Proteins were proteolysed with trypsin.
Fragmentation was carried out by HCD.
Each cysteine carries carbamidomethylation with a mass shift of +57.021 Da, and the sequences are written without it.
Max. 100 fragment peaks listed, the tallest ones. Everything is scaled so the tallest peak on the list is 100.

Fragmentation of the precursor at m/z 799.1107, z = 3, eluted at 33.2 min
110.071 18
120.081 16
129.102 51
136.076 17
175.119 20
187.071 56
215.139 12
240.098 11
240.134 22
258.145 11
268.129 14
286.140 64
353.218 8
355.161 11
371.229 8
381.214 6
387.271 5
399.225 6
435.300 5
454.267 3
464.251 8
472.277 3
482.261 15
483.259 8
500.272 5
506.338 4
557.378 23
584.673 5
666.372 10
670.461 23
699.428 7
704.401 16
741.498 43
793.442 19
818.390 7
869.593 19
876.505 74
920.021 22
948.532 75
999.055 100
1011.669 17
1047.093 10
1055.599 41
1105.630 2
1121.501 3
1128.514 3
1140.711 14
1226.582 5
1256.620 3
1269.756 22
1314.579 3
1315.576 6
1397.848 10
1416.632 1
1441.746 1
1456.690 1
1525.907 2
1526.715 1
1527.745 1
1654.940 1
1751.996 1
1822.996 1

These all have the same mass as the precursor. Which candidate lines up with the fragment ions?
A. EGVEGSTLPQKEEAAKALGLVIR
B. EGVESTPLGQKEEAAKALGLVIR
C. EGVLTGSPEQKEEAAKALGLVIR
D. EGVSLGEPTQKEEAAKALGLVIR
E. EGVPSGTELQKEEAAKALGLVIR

C fits best.

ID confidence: 99%
Fragment matches: y19 2+ at 999.06, y18 2+ at 948.53, y16 2+ at 876.51, b3 at 286.14, b2 at 187.07, y7 at 741.50, y20 2+ at 1055.60, y6 at 670.46, y5 at 557.38, y17 2+ at 920.02, y12 at 1269.76, y1 at 175.12, p-NH3 3+ at 793.44, y8 at 869.59, y10 at 1011.67, b5-H2O at 482.26, y11 at 1140.71, b3-H2O at 268.13, int LT at 215.14, a3 at 258.15, int PEQ at 355.16, y13 at 1397.85, y20-NH3 2+ at 1047.09, int PEQK at 483.26, a4 at 371.23, y13 2+ at 699.43, b4 at 399.23, b4-H2O at 381.21, y3 at 387.27, y8 2+ at 435.30, b5 at 500.27, y10 2+ at 506.34, a5 at 472.28, y14 at 1525.91, y15 at 1654.94, y16 at 1752.00